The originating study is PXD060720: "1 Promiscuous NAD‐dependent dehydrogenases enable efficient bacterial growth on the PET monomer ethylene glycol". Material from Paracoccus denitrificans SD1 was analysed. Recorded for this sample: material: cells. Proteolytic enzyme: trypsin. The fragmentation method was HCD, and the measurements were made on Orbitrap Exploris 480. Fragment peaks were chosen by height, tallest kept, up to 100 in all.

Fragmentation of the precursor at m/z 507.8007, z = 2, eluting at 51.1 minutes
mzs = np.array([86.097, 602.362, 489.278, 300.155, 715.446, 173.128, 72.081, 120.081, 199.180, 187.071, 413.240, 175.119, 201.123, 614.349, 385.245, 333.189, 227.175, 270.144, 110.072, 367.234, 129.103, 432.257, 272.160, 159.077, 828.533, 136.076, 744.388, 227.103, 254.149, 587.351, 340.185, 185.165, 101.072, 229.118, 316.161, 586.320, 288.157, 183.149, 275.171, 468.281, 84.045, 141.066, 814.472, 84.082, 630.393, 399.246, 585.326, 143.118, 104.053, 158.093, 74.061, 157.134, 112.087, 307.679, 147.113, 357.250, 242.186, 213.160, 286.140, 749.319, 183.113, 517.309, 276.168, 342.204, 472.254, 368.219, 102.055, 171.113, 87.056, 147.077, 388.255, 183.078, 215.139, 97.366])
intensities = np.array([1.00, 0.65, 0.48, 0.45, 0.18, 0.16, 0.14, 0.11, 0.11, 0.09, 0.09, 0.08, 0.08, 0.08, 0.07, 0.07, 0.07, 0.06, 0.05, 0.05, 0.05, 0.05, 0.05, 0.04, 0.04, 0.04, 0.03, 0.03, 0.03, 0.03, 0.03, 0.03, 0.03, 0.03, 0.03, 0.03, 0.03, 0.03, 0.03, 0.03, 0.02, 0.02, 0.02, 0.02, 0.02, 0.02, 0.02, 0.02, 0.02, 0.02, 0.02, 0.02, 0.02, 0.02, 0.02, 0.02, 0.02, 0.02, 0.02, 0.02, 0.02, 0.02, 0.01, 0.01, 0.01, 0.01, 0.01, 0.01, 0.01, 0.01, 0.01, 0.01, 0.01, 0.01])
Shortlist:
1) ADLIIGVGTR: near certain
Theoretical neutral mass: 1013.5869 Da | Intensity explained: 74%
Marked peaks:
- Imm-V, 72.08
- Imm-T, 74.06
- Imm-L/I, 86.10
- Imm-R-NH3, 112.09
- internal-IG-CO, 143.12
- y1-NH3, 158.09
- a2, 159.08
- internal-IG, 171.11
- y1, 175.12
- b2, 187.07
- internal-LI-CO, 199.18
- internal-DL-CO, 201.12
- internal-LI, 227.18
- internal-DL, 229.12
- a3, 272.16
- y2, 276.17
- b3, 300.16
- y3-NH3, 316.16
- y3, 333.19
- internal-DLI, 342.20
- a4, 385.25
- b4, 413.24
- y4, 432.26
- y5-NH3, 472.25
- y5, 489.28
- y6, 602.36
- y7, 715.45
- y8, 828.53